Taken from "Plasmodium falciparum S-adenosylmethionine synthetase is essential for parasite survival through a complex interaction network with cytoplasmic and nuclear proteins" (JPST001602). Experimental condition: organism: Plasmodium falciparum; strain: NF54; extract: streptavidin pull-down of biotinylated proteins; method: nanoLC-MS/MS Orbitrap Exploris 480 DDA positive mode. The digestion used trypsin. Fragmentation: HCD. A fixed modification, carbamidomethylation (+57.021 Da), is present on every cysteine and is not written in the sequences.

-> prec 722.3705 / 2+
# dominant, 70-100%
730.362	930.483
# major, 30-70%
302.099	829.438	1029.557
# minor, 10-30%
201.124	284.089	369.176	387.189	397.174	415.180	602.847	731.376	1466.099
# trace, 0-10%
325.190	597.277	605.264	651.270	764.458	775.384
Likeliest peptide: EGDIVTVGQCRPL (very likely, 90%)
Elemental formula: C60H102N18O21S
Calculated monoisotopic mass: 1442.7188 Da
Mass error: +5.3 ppm
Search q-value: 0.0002
Order taken from the database: E1-D3, G8-L13
Marked peaks:
  930.483 y8
  730.362 y6
  1029.557 y9
  302.099 b3
  829.438 y7
  284.089 b3-H2O
  387.189 a4
  201.124 internal VT
  415.180 b4
  397.174 b4-H2O
  597.277 b6-H2O